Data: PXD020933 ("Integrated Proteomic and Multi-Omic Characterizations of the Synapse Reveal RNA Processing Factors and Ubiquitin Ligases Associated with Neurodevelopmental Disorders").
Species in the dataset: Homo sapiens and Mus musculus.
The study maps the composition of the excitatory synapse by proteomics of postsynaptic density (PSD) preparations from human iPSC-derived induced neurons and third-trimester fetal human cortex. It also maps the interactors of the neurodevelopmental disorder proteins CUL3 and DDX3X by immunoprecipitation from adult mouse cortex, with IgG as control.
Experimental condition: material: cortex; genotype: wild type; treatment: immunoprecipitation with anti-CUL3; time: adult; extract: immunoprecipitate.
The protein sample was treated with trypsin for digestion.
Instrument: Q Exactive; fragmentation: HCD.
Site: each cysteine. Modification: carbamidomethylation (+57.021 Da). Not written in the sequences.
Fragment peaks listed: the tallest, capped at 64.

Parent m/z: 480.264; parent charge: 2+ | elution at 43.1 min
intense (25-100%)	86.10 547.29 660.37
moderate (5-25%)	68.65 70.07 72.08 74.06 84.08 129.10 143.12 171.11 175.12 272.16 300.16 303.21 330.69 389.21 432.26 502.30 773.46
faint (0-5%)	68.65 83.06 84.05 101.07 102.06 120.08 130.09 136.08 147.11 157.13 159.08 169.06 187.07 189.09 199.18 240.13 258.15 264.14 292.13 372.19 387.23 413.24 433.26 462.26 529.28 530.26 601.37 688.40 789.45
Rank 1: (fo)-SALLDEKR
Match probability: 0.80
Lower-ranked matches: S(fo)ALLDEKR 0.05
These differ only in where the modification sits.
Neutral mass: 958.513 Da
Annotation, assuming the first: E-H2O immonium = 84.05 | K-NH3 immonium = 84.08 | L/I immonium = 86.10 | E immonium = 102.06 | a2 = 159.08 | b2-H2O = 169.06 | y1 = 175.12 | b2 = 187.07 | int EK-H2O = 240.13 | int EK = 258.15 | a3 = 272.16 | b3 = 300.16 | y2 = 303.21 | y5 2+ = 330.69 | y6 2+ = 387.23 | b4 = 413.24 | y3 = 432.26 | y4-H2O = 529.28 | y4-NH3 = 530.26 | y4 = 547.29 | y5 = 660.37 | y6 = 773.46